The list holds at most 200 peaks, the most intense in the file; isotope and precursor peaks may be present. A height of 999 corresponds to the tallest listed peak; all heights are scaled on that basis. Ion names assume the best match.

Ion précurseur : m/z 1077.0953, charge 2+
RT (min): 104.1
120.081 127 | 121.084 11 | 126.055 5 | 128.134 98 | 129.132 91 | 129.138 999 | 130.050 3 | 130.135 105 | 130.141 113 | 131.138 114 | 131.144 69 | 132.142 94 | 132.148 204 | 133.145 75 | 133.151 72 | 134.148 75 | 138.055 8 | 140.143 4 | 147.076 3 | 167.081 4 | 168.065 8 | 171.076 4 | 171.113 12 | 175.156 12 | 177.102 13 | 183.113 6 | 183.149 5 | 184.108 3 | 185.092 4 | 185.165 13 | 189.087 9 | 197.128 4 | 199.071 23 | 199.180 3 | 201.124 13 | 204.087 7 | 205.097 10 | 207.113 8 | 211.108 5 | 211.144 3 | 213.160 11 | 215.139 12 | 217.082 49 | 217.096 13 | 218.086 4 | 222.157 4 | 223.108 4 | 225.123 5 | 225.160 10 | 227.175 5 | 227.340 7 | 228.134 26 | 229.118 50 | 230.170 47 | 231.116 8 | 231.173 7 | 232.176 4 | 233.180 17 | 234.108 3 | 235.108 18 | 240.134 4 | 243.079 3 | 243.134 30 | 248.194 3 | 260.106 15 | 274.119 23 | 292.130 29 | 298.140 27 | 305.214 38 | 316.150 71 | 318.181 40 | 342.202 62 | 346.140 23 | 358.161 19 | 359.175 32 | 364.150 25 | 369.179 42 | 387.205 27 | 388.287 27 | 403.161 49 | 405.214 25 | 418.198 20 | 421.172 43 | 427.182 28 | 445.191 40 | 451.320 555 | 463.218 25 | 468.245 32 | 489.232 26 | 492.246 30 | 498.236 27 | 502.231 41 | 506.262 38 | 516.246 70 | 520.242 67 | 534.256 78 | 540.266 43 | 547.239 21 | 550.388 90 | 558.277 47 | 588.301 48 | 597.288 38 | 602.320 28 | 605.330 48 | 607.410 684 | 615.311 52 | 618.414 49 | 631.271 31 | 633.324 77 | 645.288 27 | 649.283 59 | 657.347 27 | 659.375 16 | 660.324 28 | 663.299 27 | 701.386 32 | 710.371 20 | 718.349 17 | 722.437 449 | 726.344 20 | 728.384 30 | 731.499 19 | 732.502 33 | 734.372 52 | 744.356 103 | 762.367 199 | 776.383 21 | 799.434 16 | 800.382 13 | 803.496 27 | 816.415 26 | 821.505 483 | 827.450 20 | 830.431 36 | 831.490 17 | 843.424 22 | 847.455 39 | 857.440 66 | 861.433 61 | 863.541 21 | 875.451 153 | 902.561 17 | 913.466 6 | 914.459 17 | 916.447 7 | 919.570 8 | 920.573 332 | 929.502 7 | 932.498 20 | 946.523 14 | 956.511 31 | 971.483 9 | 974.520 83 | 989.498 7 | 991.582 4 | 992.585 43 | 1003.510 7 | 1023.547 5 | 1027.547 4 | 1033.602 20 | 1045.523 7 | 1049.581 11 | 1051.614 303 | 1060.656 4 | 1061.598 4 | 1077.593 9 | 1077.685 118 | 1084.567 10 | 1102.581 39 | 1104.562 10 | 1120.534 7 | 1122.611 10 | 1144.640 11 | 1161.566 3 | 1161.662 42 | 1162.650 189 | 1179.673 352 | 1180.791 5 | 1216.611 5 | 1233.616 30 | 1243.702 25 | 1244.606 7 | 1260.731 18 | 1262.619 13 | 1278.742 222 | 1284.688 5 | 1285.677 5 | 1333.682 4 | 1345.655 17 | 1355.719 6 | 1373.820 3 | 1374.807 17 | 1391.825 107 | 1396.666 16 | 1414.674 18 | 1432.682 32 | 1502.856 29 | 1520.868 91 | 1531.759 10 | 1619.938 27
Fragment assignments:
ion	m/z
y1 +K(+304.21)	451.320
y2 +V	550.388
y3 +G	607.410
y4 +D	722.437
y5 +V	821.505
y6 +V	920.573
y7 +M	1051.614
y8 +Q	1179.673
y9 +V	1278.742
y10 +L	1391.825
y11 +E	1520.868
y12 +V	1619.938
b2 +LG	171.113
b3 +F	318.181
b4 +S	405.214
b5 +E	534.256
b6 +V	633.324
b7 +E	762.367
b8 +L	875.451
b9 +V	974.520
b10 +Q	1102.581
b11 +M	1233.616
y5-H2O	803.496
y6-H2O	902.561
y7-H2O	1033.602
y8-H2O	1161.662
y8-NH3	1162.650
y9-H2O	1260.731
y10-H2O	1373.820
y10-NH3	1374.807
y11-H2O	1502.856
b4-H2O	387.205
b5-H2O	516.246
b6-H2O	615.311
b7-H2O	744.356
b8-H2O	857.440
b9-H2O	956.511
b10-H2O	1084.567
a5	506.262
a6	605.330
a7	734.372
a8	847.455
a9	946.523
internal GF-CO	177.102
internal LV-CO	185.165
internal SE-CO	189.087
internal SE-H2O	199.071
internal EV-CO	201.124
internal GF	205.097
internal FS-CO	207.113
internal EV-H2O	211.108
internal LV	213.160
internal EL-CO	215.139
internal SE	217.082
internal FS-H2O	217.096
internal EL-H2O	225.123
internal VQ	228.134
internal EV	229.118
internal MV	231.116
internal FS	235.108
internal EL	243.134
internal QM	260.106
internal GFS-H2O	274.119
internal GFS	292.130
internal SEV-H2O	298.140
internal SEV	316.150
internal VEL	342.202
internal FSE-H2O	346.140
internal EVE	358.161
internal VQM	359.175
internal FSE	364.150
internal GFSE	421.172
internal SEVE	445.191
internal FSEV	463.218
imm. F	120.081
tag ion	305.214
tag reporter	128.134
tag reporter	129.132
tag reporter	129.138
tag reporter	130.135
tag reporter	130.141
tag reporter	131.138
tag reporter	131.144
tag reporter	132.142
tag reporter	132.148
tag reporter	133.145
tag reporter	133.151
tag reporter	134.148
imm. F isotope	121.084
internal SE isotope	218.086
Match: LGFSEVELVQMVVDGVK(+304.21) - 99%
PTMs: a TMTpro tag on K17; Molecular formula: C91[13C]7H162N20[15N]2O29S; Monoisotopic mass: 2152.1774 Da; Precursor error: -0.6 ppm; Cleavages seen: 15 of 16; Protein match: Creatine kinase B-type (Ckb, P07335); Position in protein: 342-358; Species: Rattus norvegicus; Measured neutral mass: 2152.176 Da; Residues whose order the peaks leave open: L1-G2

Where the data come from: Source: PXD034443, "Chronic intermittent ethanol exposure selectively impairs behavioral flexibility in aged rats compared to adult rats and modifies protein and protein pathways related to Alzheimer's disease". The analysed material came from Rattus norvegicus. The sample: material: hippocampus; time: aged (70 weeks old at start); tmt mix: ethanol gavage and water gavage rats; fraction: 2. Enzyme: trypsin. The instrument was Q Exactive HF.